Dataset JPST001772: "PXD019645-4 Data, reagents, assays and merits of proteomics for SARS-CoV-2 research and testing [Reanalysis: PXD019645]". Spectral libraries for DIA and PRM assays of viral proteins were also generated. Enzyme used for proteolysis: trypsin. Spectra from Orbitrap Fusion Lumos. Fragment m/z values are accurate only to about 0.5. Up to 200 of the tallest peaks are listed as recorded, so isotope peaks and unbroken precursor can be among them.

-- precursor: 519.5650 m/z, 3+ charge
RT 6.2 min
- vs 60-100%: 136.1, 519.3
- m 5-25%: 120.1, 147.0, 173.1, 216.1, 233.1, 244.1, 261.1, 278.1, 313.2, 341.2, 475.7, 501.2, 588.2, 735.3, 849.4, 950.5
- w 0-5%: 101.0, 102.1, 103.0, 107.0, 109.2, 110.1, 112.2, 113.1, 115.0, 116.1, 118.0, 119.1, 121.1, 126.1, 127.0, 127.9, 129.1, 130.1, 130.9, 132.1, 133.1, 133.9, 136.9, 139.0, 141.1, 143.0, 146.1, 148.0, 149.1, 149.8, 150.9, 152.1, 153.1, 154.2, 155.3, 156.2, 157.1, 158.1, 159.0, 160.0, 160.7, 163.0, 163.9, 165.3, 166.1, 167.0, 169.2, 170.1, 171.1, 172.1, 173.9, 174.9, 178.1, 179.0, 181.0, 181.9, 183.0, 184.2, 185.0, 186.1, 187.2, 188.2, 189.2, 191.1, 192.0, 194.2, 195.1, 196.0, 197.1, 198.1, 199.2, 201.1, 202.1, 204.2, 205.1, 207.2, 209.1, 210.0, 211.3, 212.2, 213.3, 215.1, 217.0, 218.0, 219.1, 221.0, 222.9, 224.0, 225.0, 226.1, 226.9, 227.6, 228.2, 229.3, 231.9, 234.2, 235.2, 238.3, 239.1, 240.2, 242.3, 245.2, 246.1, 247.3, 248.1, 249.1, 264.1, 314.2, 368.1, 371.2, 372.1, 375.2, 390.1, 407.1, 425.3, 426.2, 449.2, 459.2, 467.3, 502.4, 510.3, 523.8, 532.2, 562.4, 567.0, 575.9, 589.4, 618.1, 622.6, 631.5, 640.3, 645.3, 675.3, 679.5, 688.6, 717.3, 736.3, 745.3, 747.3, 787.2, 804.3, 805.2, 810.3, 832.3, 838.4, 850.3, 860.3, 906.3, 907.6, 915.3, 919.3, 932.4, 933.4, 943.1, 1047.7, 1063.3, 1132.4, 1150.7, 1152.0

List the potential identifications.
YNESLTNFSC[Carbamidomethyl]HGK - almost certain, 99%

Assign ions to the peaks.
110.1 immonium H, 120.1 immonium F, 129.1 y1-H2O, 136.1 immonium Y, 147.0 y1, 261.1 b2-NH3, 278.1 b2, 341.2 y3, 368.1 y6²⁺, 390.1 b3-NH3, 407.1 b3, 425.3 y7²⁺, 475.7 y8²⁺, 501.2 y4, 502.4 y4+i, 532.2 y9²⁺, 575.9 y10²⁺, 588.2 y5, 589.4 y5+i, 640.3 y11²⁺, 735.3 y6, 736.3 y6+i, 804.3 b7-H2O, 849.4 y7, 850.3 y7+i, 950.5 y8

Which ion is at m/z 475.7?
It is y8²⁺ at m/z 475.7: the last 8 residues (TNFSCHGK), charge 2+.

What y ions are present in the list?
y1, y3, y4, y5, y6, y7, y8, y9, y10 and y11.